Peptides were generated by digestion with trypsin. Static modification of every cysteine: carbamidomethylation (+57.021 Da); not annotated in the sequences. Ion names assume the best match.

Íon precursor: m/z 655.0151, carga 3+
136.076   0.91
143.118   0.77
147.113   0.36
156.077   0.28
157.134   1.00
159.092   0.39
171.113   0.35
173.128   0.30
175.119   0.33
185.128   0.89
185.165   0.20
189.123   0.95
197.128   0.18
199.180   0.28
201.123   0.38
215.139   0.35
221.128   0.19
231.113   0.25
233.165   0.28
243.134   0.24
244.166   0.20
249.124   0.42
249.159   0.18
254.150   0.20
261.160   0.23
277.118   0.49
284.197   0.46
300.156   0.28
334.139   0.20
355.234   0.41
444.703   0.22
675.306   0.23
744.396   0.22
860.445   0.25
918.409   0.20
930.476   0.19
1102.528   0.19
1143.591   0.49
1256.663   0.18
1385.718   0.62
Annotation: 189.12: y2 | 185.13: b2 | 284.20: b3 | 355.23: b4 | 1143.59: b11 | 1256.66: b12 | 1385.72: b13 | 171.11: y2-18 | 300.16: y3-18 | 157.13: a2 | 334.14: internal FEG
Possible identities:
1) AIVALTEDSKDIEIFEGL - 90%
Calculated mass: 1962.0197 Da; Precursor mass error: +1.9 ppm; Explained intensity: 40%; Residues the ladder does not order: A1-I2, L5-D11, I14-E16, G17-L18